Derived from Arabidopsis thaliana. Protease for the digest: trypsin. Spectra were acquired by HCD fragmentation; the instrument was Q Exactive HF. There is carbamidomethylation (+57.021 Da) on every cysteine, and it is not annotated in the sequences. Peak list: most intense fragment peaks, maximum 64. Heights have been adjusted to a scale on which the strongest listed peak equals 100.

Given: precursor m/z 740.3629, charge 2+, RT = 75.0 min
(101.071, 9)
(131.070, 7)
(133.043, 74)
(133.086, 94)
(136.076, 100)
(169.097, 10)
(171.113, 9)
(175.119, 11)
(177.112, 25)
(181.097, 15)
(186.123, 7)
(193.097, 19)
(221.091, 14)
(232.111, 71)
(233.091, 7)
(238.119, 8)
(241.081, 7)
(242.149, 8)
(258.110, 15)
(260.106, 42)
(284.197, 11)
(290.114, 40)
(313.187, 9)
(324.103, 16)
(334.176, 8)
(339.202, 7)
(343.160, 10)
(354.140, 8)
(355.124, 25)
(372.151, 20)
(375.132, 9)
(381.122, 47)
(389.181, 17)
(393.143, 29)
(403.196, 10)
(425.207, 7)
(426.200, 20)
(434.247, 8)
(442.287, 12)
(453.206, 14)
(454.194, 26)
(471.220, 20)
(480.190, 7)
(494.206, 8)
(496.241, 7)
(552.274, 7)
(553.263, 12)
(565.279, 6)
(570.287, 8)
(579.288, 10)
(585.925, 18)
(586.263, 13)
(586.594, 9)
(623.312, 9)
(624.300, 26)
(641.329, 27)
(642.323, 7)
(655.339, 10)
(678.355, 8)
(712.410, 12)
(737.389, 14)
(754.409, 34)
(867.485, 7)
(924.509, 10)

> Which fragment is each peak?
a1 (101.071), imm. C(cam) (133.043), imm. Y (136.076), b2-17 (241.081), b2 (258.110), internal-VAL (284.197), internal-NVV (313.187), internal-LGY (334.176), internal-ENV (343.160), b3-18 (354.140), b3-17 (355.124), b3 (372.151), y3-18 (375.132), internal-GYC (381.122), y3 (393.143), b4-18 (453.206), b4-17 (454.194), b4 (471.220), internal-GYCV (480.190), internal-LGYC (494.206), b5-18 (552.274), b5-17 (553.263), b5 (570.287), b6-18 (623.312), b6-17 (624.300), b6 (641.329), b7-17 (737.389), b7 (754.409), b8 (867.485), b9 (924.509)

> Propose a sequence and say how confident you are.
QENVVALLGYCVD (confidence 0.99)

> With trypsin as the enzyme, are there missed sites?
The peptide contains none.

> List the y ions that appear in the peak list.
y3.

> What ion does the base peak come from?
It is imm. Y at m/z 136.076: the immonium ion of tyrosine.

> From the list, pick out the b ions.
b2, b3, b4, b5, b6, b7, b8 and b9.